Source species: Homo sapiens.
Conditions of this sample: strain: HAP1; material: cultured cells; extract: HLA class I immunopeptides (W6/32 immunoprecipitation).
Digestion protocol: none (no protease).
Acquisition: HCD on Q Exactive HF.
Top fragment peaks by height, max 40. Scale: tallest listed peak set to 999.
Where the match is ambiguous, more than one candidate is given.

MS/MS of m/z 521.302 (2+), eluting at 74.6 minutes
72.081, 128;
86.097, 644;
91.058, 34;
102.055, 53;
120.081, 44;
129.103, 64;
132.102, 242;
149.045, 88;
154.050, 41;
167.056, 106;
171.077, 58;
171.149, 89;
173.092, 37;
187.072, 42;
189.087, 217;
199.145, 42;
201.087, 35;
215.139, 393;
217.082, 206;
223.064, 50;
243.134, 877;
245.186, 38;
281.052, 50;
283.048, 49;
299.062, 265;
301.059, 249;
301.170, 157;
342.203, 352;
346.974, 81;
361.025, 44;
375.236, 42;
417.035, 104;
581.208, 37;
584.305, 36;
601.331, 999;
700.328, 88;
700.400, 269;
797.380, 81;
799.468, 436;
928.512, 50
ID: LEVVPERSL (very strong, 99%)
Modifications: none
Molecular formula: C46H80N12O15
Explained intensity: 69%
Bond coverage: 6 of 8
Protein's organism: Homo sapiens
Measured neutral mass: 1040.589 Da
Residues whose order the peaks leave open: P5-E6, R7-S8
Ions assigned:
72.081, 128 = imm V;
86.097, 644 = imm L/I;
91.058, 34 = n/a;
102.055, 53 = imm E;
120.081, 44 = n/a;
129.103, 64 = n/a;
132.102, 242 = y1;
149.045, 88 = n/a;
154.050, 41 = n/a;
167.056, 106 = n/a;
171.077, 58 = n/a;
171.149, 89 = internal VV-28;
173.092, 37 = n/a;
187.072, 42 = n/a;
189.087, 217 = n/a;
199.145, 42 = internal VV;
201.087, 35 = n/a;
215.139, 393 = a2;
217.082, 206 = n/a;
223.064, 50 = n/a;
243.134, 877 = b2;
245.186, 38 = n/a;
281.052, 50 = n/a;
283.048, 49 = n/a;
299.062, 265 = n/a;
301.059, 249 = n/a;
301.170, 157 = y5^2;
342.203, 352 = b3;
346.974, 81 = n/a;
361.025, 44 = n/a;
375.236, 42 = y3;
417.035, 104 = n/a;
581.208, 37 = n/a;
584.305, 36 = y5-17;
601.331, 999 = y5;
700.328, 88 = n/a;
700.400, 269 = y6;
797.380, 81 = n/a;
799.468, 436 = y7;
928.512, 50 = y8